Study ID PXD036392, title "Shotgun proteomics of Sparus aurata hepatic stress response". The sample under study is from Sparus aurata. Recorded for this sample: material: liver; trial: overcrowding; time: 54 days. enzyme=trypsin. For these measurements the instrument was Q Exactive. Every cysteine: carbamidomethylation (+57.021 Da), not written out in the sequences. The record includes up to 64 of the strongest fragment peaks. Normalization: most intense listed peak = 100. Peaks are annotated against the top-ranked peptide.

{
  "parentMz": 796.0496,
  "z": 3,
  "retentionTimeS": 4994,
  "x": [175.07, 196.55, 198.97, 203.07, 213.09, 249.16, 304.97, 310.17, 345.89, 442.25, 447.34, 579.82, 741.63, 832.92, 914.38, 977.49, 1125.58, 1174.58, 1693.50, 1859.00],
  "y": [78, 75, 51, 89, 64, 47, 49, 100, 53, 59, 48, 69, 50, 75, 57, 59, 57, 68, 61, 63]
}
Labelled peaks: y2 +YK 310.17, y11 1174.58, y15++ 832.92, y18++ +TST 977.49, b2 +SD 203.07, a2 175.07
Best candidate: SDETTSTLTIYHANVDSAGIYK - tentative
Neutral mass: 2385.127 Da